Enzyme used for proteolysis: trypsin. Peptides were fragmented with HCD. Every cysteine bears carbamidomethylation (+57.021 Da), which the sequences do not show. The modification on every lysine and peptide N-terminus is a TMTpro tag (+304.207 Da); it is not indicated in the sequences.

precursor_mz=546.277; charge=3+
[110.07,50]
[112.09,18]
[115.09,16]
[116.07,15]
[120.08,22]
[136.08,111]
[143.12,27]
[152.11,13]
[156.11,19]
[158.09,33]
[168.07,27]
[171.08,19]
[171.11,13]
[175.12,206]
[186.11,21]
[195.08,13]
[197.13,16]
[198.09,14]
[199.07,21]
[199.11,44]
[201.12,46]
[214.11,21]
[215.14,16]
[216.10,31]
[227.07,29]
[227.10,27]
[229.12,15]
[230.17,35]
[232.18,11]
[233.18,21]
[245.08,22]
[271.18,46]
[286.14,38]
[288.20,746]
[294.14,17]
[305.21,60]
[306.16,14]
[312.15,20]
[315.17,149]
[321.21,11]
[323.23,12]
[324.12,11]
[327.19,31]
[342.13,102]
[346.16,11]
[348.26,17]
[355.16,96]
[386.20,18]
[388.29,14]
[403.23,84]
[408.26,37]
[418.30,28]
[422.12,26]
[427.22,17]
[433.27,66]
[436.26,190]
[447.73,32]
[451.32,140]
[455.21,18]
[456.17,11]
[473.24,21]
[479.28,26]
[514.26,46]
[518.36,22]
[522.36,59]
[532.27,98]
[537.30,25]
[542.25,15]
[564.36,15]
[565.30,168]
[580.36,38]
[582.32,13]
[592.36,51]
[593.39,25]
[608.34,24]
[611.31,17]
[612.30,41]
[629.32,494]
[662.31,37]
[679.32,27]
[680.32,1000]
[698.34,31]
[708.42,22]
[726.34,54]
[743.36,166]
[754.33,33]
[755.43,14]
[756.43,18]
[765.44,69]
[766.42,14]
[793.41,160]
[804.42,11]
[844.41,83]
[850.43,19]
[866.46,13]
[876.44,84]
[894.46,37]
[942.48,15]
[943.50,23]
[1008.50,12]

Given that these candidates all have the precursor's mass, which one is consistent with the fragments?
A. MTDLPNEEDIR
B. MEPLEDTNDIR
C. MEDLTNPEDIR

C: MEDLTNPEDIR.

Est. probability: 99%
Labelled peaks: 112.09 (Imm-R-17), 158.09 (y1-17), 175.12 (y1), 197.13 (internal LT-18), 198.09 (internal TN-18), 199.11 (internal PE-28), 201.12 (internal DL-28), 215.14 (internal LT), 216.10 (internal TN), 227.07 (internal ED-18), 227.10 (internal PE), 229.12 (internal DL), 245.08 (internal ED), 271.18 (y2-17), 288.20 (y2), 305.21 (intact tag), 306.16 (y5-18^2+), 315.17 (y5^2+), 324.12 (internal PED-18), 342.13 (internal PED), 386.20 (y3-17), 403.23 (y3), 408.26 (a1), 436.26 (b1), 455.21 (internal PEDI), 456.17 (internal NPED), 514.26 (y4-18), 532.27 (y4), 537.30 (a2), 565.30 (b2), 611.31 (y5-18), 612.30 (y5-17), 629.32 (y5), 662.31 (b3-18), 680.32 (b3), 726.34 (y6-17), 743.36 (y6), 793.41 (b4), 844.41 (y7), 866.46 (a5), 876.44 (b5-18), 894.46 (b5), 1008.50 (b6)